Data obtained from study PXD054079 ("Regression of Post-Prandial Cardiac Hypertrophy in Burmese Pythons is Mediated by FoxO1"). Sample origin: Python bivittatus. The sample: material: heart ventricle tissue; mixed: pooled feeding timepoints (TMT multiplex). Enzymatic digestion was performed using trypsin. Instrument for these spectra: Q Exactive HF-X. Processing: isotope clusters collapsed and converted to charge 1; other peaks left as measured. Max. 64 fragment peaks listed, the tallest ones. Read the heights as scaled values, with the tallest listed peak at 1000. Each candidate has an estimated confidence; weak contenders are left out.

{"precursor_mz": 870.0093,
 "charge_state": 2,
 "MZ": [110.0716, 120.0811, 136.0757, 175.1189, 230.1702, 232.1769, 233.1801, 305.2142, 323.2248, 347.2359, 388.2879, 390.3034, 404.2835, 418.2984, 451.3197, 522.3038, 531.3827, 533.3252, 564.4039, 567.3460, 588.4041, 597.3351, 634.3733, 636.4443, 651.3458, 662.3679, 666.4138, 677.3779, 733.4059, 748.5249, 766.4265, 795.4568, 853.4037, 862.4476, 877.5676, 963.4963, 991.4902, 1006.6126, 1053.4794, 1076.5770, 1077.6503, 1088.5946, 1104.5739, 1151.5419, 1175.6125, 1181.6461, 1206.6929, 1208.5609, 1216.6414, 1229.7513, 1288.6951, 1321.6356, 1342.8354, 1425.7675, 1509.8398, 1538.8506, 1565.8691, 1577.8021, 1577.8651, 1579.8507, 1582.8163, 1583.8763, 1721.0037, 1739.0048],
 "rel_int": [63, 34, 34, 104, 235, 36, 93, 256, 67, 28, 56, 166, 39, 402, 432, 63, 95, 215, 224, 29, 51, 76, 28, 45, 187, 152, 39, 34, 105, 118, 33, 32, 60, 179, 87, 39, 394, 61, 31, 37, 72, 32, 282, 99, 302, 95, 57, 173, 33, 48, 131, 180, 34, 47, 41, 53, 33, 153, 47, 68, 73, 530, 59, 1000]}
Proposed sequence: [TMTpro]-LDEAEQ[Deamidated]IALK[TMTpro] - 50% / [TMTpro]-LDEAEQ[Deamidated]LALK[TMTpro] - 50%
Annotated peaks (best match): cleaved tag = 305.2142 | a1+ = 390.3034 | b1+ = 418.2984 | y1+ = 451.3197 | b2+ = 533.3252 | y2+ = 564.4039 | a3+ = 634.3733 | b3+ = 662.3679 | b4+ = 733.4059 | y4+ = 748.5249 | b5+ = 862.4476 | y5+ = 877.5676 | a6+ = 963.4963 | b6+ = 991.4902 | y6+ = 1006.6126 | a7+ = 1076.5770 | y7+ = 1077.6503 | b7+ = 1104.5739 | b8+ = 1175.6125 | y8+ = 1206.6929 | b9+ = 1288.6951 | p+ = 1739.0048